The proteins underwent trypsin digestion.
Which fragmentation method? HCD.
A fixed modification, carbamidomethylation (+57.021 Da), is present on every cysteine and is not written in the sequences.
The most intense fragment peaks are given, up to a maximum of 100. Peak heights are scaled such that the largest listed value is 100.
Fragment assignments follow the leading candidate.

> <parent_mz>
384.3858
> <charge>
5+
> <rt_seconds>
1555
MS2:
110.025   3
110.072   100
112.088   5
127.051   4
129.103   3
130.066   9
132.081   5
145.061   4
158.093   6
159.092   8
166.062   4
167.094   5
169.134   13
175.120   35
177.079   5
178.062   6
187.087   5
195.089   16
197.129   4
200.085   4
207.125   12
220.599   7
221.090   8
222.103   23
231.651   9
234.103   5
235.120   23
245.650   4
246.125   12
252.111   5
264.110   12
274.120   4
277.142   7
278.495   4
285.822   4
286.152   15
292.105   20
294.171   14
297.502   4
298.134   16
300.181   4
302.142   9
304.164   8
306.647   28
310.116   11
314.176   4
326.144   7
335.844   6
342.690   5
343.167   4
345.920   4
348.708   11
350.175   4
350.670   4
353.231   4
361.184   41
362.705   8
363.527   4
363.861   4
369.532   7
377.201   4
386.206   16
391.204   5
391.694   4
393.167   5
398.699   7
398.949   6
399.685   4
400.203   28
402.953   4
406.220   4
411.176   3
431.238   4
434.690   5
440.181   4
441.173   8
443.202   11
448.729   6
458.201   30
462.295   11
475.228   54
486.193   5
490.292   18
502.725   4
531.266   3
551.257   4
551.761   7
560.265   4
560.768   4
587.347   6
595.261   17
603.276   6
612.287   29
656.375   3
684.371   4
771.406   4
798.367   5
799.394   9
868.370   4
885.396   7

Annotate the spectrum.
110.072 (imm H); 112.088 (imm R-NH3); 145.061 (a2); 158.093 (y1-NH3); 159.092 (imm W); 167.094 (int GH-CO); 169.134 (int PV-CO); 175.120 (y1); 195.089 (int GH); 197.129 (int PV); 207.125 (int PH-CO); 235.120 (int PH); 246.125 (int SW-CO); 252.111 (int HN); 274.120 (int SW); 286.152 (y2-H2O); 292.105 (b3-H2O); 294.171 (int HR); 298.134 (y5-NH3++); 302.142 (b5++); 304.164 (y2); 306.647 (y5++); 310.116 (b3); 350.670 (b6++); 353.231 (int RPV); 361.184 (y3); 391.694 (b7-NH3++); 393.167 (int HSW-H2O); 399.685 (y6++); 400.203 (b7++); 411.176 (int HSW); 434.690 (y7-NH3++); 443.202 (y7++); 448.729 (b8++); 458.201 (y4-NH3); 475.228 (y4); 490.292 (int HRPV); 502.725 (y8-H2O++); 551.257 (y9-H2O++); 560.265 (y9++); 560.768 (y9++ iso1); 595.261 (y5-NH3); 603.276 (b5); 612.287 (y5); 771.406 (a7); 798.367 (y6); 799.394 (b7); 868.370 (y7-NH3); 885.396 (y7)

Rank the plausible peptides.
  DGHHRPVPHSWHNGER: 99%

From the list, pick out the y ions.
y1, y2, y3, y4, y5, y6, y7 and y9.